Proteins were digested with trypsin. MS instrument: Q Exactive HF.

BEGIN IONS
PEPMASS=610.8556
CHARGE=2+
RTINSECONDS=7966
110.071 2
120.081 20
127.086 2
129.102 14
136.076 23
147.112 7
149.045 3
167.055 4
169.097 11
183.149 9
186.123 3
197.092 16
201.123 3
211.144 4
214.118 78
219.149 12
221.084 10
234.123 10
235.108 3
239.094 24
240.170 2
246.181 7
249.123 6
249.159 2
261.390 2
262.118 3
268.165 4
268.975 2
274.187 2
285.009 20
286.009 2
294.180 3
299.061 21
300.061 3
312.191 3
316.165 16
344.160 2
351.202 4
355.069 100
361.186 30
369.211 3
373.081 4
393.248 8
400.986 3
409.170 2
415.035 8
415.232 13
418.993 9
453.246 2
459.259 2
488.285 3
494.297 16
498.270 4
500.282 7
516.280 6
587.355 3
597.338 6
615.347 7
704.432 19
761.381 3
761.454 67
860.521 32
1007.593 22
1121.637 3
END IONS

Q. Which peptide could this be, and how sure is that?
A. VNFVGPITFVK
Chance of being right: 99%

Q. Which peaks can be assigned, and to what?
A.
- 147.112: y1
- 246.181: y2
- 393.248: y3
- 494.297: y4
- 704.432: y6
- 761.454: y7
- 860.521: y8
- 1007.593: y9
- 1121.637: y10
- 214.118: b2
- 361.186: b3
- 129.102: y1-H2O
- 197.092: b2-NH3
- 344.160: b3-NH3
- 186.123: a2
- 183.149: internal PI-CO
- 211.144: internal PI
- 234.123: internal NF-CO
- 249.123: internal TF
- 262.118: internal NF
- 268.165: internal GPI
- 294.180: internal PIT-H2O
- 312.191: internal PIT
- 369.211: internal GPIT
- 459.259: internal PITF
- 120.081: immonium F

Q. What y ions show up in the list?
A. y1, y2, y3, y4, y6, y7, y8, y9 and y10.